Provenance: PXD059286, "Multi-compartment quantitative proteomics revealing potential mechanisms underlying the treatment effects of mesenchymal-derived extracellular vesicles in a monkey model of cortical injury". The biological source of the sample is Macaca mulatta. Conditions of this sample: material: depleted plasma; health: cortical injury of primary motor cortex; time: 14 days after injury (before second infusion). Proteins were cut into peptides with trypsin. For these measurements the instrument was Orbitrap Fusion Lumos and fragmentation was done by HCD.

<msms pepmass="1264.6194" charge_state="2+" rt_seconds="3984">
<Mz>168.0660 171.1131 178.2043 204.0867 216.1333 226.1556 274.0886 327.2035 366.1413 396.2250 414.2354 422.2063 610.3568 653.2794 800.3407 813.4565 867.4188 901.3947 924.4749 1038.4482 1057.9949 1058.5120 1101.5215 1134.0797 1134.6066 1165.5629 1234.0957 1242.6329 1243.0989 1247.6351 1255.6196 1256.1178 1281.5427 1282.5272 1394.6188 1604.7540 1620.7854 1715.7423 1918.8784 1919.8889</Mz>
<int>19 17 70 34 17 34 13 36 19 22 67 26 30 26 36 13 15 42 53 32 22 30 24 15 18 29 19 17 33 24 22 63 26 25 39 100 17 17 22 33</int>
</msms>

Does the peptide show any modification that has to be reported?
Yes, specifically carbamidomethylation on C18.

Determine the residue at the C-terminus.
K, that is, lysine.

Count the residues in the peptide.
It has 23 residues.

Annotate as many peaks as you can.
422.2063 [y_4], 653.2794 [y_6 +C(+57.02)A], 800.3407 [y_7 +F], 901.3947 [y_8 +T], 1038.4482 [y_9 +H], 1281.5427 [y_11 +NE], 1394.6188 [y_12 +L], 1604.7540 [y_14 +PI], 1918.8784 [y_17 +GEQ], 1057.9949 [y_19 2+ +PV], 1101.5215 [y_20 2+ +S], 1165.5629 [y_21 2+ +K], 327.2035 [b_3 +TPK], 414.2354 [b_4 +S], 610.3568 [b_6 +PV], 924.4749 [b_9 +GEQ], 1134.6066 [b_11 +PI], 216.1333 [y_2-H2O], 396.2250 [b_4-H2O], 171.1131 [a_2], 1255.6196 [prec-H2O 2+], 1256.1178 [prec-NH3 2+], 226.1556 [int(PK)], 1919.8889 [y_17 13C]

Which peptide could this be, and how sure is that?
1. TPKSPVGEQPILNEHTFC(+57.02)AGMSK (confidence 99%)

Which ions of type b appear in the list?
b3, b4, b6, b9 and b11.